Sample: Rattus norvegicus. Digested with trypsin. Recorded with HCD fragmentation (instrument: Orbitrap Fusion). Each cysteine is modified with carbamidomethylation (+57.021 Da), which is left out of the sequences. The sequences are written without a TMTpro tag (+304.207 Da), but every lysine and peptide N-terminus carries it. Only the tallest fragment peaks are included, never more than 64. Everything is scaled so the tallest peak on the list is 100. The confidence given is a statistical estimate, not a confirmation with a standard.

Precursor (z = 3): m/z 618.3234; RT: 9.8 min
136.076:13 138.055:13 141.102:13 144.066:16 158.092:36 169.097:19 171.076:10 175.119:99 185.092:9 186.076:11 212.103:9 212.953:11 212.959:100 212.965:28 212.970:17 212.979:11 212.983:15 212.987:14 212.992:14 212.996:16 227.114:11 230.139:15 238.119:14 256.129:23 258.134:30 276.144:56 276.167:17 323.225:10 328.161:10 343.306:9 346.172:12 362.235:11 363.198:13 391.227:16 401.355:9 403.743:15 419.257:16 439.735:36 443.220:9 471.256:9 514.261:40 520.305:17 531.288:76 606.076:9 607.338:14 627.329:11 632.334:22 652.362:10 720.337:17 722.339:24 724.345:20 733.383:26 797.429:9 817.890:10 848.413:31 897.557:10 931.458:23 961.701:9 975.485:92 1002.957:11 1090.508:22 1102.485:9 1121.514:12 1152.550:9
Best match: GGTSRDGGQTTPASTR
How sure: 90%
Other contenders: none
Modified residues: only the fixed ones | Elemental formula: C67[13C]7H126N24[15N]2O29 | Theoretical neutral mass: 1851.9360 Da | Precursor mass error: +6.7 ppm | Share of listed intensity explained: 46% | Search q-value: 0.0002 | Protein: Gelsolin (Gsn, Q68FP1) | Residues: 547-562 | Species: Rattus norvegicus | Measured neutral mass: 1851.948 Da
Ion assignments: {"141.102": "internal PA-CO", "158.092": "y1-NH3", "169.097": "internal PA", "175.119": "y1", "238.119": "internal PAS-H2O", "256.129": "internal PAS", "276.167": "y2", "346.172": "y3-NH3", "362.235": "b1", "363.198": "y3", "419.257": "b2", "439.735": "b6²⁺", "514.261": "y5-NH3", "520.305": "b3", "531.288": "y5", "607.338": "b4", "632.334": "y6", "733.383": "y7", "975.485": "y10", "1090.508": "y11"}